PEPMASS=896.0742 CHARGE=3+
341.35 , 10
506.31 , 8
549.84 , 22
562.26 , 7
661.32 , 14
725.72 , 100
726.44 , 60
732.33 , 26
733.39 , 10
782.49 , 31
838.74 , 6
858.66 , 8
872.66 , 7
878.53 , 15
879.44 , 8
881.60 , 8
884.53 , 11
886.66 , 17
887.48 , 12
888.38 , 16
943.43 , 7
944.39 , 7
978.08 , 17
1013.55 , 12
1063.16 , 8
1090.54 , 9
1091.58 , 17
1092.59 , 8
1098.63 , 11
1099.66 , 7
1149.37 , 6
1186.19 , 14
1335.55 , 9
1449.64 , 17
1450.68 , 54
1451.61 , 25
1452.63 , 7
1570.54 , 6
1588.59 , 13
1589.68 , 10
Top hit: unassigned

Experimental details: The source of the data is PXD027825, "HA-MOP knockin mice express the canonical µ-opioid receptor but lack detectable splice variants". The sample comes from Mus musculus. The sample: material: brain HA immunoprecipitate, HA-MOP gel band; genotype: HA-MOP knock-in (HA-tagged Oprm1); treatment: morphine; dose: 30 mg/kg i.p; time: 30 min; extract: anti-HA immunoprecipitation, in-gel tryptic digest. The protease here was trypsin. The fragmentation method was CID, and the measurements were made on LTQ Orbitrap Velos. Expect fragment mass errors of up to 0.5 m/z.